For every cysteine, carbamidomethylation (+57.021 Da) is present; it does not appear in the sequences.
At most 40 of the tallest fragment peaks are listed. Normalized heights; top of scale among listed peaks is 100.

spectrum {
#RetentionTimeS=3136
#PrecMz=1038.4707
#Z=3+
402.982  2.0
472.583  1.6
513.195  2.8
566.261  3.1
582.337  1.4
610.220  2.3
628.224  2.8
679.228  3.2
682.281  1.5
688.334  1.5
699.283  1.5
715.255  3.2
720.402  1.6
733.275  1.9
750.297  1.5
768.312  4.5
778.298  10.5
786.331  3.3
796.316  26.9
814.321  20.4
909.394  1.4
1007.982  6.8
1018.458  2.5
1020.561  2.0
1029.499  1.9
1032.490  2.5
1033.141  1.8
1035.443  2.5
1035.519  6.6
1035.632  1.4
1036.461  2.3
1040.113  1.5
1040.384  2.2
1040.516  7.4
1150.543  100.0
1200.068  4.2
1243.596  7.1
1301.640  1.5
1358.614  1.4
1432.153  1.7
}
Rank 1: SYFDDSVPSTPAYSTSDFGGKPFASETPR (90%)
Mods: none
Molecular formula: C139H197N33O49
Theoretical neutral mass: 3112.3938 Da
Precursor mass error: -1.1 ppm
Bonds covered: 7 of 28
Order not shown by the fragments: S1-Y2, P8-T10, P11-R29
Interpreted peaks: y22++ = 1150.543 | b7-H2O = 796.316 | b7 = 814.321 | y24++ = 1243.596 | y19++ = 1007.982 | y23++ = 1200.068 | a7 = 786.331 | b6 = 715.255 | b4 = 513.195 | b5 = 628.224 | b5-H2O = 610.220 | y27++ = 1432.153 | y26++ = 1358.614

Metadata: The biological source of the sample is Arabidopsis thaliana. Conditions of this sample: extract: IgG bead affinity purification, in-gel tryptic digest. Digestion was done with trypsin. Recorded on maXis.